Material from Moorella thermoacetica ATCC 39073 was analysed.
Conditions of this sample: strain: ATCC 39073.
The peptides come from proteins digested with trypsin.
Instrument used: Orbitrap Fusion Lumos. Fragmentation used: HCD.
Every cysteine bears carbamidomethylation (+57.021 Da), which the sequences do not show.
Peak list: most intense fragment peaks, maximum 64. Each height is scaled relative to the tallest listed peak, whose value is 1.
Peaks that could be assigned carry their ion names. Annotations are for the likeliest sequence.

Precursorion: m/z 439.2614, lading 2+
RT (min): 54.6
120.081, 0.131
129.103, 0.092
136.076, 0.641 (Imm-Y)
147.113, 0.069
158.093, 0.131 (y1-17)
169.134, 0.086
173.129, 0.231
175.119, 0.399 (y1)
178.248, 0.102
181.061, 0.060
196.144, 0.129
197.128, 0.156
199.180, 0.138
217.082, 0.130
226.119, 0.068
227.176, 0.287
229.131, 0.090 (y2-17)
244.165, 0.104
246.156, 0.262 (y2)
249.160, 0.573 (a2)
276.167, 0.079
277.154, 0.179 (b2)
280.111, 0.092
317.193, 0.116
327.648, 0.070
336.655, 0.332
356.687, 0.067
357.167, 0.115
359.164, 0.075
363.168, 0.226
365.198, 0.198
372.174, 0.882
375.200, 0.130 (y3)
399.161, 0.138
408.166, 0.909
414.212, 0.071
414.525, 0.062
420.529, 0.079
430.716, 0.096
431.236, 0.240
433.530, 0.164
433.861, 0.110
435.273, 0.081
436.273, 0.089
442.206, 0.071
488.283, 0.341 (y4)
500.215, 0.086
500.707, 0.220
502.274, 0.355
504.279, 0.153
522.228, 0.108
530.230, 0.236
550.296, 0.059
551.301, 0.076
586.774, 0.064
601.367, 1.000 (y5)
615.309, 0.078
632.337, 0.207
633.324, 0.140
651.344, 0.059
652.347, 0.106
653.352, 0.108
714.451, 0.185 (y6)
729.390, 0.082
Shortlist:
- YLLLEAR, probability 0.99
Molecular formula: C41H68N10O11 | Theoretical neutral mass: 876.5069 Da | Precursor error: +1.5 ppm | Explained intensity: 32% | Cleavages seen: 6 of 6 | Residues whose order the peaks leave open: none